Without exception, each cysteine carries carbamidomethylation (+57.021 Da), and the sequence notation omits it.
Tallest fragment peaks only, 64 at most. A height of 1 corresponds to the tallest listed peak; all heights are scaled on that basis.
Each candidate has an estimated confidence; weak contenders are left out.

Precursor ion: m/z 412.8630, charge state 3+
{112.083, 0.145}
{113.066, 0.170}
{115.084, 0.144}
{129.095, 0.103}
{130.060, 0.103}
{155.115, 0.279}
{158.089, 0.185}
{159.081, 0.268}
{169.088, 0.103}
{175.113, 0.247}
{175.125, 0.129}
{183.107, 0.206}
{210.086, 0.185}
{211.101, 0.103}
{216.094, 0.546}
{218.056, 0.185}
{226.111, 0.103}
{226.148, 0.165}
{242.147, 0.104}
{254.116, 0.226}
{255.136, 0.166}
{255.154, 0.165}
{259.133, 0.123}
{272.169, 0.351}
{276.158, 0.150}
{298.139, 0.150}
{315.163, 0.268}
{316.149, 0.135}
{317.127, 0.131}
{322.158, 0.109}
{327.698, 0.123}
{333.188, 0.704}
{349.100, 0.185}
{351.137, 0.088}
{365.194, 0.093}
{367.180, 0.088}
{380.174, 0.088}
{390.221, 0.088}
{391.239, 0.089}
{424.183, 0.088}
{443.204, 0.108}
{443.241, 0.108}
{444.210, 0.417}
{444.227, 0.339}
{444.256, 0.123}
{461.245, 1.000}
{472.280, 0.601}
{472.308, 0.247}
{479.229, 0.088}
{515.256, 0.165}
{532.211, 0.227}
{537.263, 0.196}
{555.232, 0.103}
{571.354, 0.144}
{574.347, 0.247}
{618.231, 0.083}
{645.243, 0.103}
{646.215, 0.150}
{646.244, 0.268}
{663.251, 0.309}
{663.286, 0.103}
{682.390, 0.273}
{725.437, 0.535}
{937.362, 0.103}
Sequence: TNVCGMIQGTR (confidence 99%)
Mods: only the fixed ones | Theoretical neutral mass: 1235.5751 Da | Mass error: -6.4 ppm | Share of listed intensity explained: 33% | Bond coverage: 6 of 10 | Order not fixed by the main ion series: T1-N2, C4-G5, G9-R11
Fragment annotation:
{112.083, 0.145} "?"
{113.066, 0.170} "?"
{115.084, 0.144} "?"
{129.095, 0.103} "?"
{130.060, 0.103} "?"
{155.115, 0.279} "?"
{158.089, 0.185} "y1-NH3"
{159.081, 0.268} "?"
{169.088, 0.103} "?"
{175.113, 0.247} "?"
{175.125, 0.129} "?"
{183.107, 0.206} "?"
{210.086, 0.185} "?"
{211.101, 0.103} "?"
{216.094, 0.546} "b2"
{218.056, 0.185} "?"
{226.111, 0.103} "?"
{226.148, 0.165} "?"
{242.147, 0.104} "?"
{254.116, 0.226} "?"
{255.136, 0.166} "?"
{255.154, 0.165} "?"
{259.133, 0.123} "y2-NH3"
{272.169, 0.351} "?"
{276.158, 0.150} "?"
{298.139, 0.150} "b3-NH3"
{315.163, 0.268} "b3"
{316.149, 0.135} "?"
{317.127, 0.131} "internal-VCG"
{322.158, 0.109} "?"
{327.698, 0.123} "?"
{333.188, 0.704} "y3"
{349.100, 0.185} "?"
{351.137, 0.088} "?"
{365.194, 0.093} "?"
{367.180, 0.088} "?"
{380.174, 0.088} "?"
{390.221, 0.088} "?"
{391.239, 0.089} "?"
{424.183, 0.088} "?"
{443.204, 0.108} "?"
{443.241, 0.108} "y4-H2O"
{444.210, 0.417} "?"
{444.227, 0.339} "y4-NH3"
{444.256, 0.123} "?"
{461.245, 1.000} "y4"
{472.280, 0.601} "?"
{472.308, 0.247} "?"
{479.229, 0.088} "?"
{515.256, 0.165} "?"
{532.211, 0.227} "b5"
{537.263, 0.196} "?"
{555.232, 0.103} "?"
{571.354, 0.144} "?"
{574.347, 0.247} "?"
{618.231, 0.083} "?"
{645.243, 0.103} "b6-H2O"
{646.215, 0.150} "b6-NH3"
{646.244, 0.268} "?"
{663.251, 0.309} "b6"
{663.286, 0.103} "?"
{682.390, 0.273} "?"
{725.437, 0.535} "?"
{937.362, 0.103} "?"

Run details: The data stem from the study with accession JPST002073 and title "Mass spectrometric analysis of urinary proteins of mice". Organism of origin: Mus musculus. The study identifies urinary proteins that rise when proximal tubular endocytic uptake via megalin is lost. Urine from conditional megalin knockout mice was compared with control mice, and urine from cilastatin-treated C57BL/6J mice with vehicle-treated mice, with four mice per group and two injections per sample. Experimental condition: material: urine. Cleaved with trypsin. Instrument for these spectra: TripleTOF 5600.